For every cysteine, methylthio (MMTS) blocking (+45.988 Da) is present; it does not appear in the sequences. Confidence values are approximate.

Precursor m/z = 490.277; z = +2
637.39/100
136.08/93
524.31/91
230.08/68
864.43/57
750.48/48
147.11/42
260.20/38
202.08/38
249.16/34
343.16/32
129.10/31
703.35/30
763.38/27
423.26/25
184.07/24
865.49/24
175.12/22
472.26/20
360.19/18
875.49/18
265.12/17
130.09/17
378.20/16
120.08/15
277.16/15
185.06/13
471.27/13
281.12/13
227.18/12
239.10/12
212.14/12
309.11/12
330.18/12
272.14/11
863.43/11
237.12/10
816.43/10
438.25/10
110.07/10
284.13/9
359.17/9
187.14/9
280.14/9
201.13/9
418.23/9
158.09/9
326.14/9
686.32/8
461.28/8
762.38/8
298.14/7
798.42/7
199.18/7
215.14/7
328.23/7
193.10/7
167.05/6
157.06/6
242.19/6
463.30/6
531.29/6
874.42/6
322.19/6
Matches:
1) NDLITYLK - 99%
Monoisotopic mass: 978.5386 Da
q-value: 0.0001
Taxon: Saccharomyces cerevisiae
Order not fixed by the main ion series: N1-D2
Identified fragments: 147.11 [y1], 260.20 [y2], 423.26 [y3], 524.31 [y4], 637.39 [y5], 750.48 [y6], 230.08 [b2], 343.16 [b3], 129.10 [y1-H2O], 130.09 [y1-NH3], 242.19 [y2-H2O], 326.14 [b3-NH3], 202.08 [a2], 187.14 [int(IT-CO)], 199.18 [int(LI-CO)], 215.14 [int(IT)], 227.18 [int(LI)], 237.12 [int(TY-CO)], 249.16 [int(YL-CO)], 265.12 [int(TY)], 277.16 [int(YL)], 328.23 [int(LIT)], 360.19 [int(ITY-H2O)], 378.20 [int(ITY)], 136.08 [immonium Y]

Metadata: The sample was sourced from Saccharomyces cerevisiae. Experimental condition: material: mitochondria; method: Orbitrap Exploris 480, DDA positive mode. Digested with trypsin.